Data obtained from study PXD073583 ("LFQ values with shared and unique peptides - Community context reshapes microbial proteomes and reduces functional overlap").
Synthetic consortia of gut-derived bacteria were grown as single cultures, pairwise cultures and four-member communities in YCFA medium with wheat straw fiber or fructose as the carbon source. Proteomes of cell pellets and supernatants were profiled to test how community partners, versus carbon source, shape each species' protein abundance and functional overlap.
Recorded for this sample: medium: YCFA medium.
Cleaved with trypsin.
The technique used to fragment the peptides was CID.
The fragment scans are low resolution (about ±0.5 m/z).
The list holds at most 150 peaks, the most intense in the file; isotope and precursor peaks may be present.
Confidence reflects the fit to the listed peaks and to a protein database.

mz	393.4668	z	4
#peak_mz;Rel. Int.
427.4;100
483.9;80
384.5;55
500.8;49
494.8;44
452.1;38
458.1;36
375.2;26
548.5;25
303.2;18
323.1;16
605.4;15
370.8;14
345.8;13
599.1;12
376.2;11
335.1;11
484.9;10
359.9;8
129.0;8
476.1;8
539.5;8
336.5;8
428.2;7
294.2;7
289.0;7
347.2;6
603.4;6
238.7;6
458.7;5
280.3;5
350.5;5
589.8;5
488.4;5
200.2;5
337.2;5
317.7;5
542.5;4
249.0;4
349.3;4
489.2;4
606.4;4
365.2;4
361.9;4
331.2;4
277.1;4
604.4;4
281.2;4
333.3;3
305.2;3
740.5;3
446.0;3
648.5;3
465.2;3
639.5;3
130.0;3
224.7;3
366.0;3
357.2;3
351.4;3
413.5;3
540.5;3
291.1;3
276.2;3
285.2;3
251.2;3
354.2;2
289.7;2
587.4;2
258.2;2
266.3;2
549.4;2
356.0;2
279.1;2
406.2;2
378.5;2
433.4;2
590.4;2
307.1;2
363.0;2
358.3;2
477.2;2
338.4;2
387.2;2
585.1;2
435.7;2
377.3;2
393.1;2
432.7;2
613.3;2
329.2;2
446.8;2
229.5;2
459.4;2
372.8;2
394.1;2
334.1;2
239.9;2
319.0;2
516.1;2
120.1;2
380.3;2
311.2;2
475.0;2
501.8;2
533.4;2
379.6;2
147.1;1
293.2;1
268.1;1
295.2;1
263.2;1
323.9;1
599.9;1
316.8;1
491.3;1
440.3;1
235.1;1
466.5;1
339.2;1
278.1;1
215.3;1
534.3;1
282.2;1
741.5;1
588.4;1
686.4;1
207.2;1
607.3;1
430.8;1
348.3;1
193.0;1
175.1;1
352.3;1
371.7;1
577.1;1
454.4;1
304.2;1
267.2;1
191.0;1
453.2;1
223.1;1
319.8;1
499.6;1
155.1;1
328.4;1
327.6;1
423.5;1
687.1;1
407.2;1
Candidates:
1. AKFEELIHDLVEK (near certain)
Modifications: none | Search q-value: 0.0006 | Species: Butyrivibrio fibrisolvens | Residues whose order the peaks leave open: E12-K13
Interpreted peaks:
427.4: y7++
483.9: y8++
500.8: y12+++
458.1: y11+++
375.2: y3
548.5: y9++
303.2: b5++
323.1: y8+++
605.4: b5
370.8: y6++
599.1: b10++
359.9: b6++
129.0: y1-H2O
347.2: b3
603.4: y5
488.4: y4
200.2: b2
606.4: b5 isotope
740.5: y6
276.2: y2
741.5: y6 isotope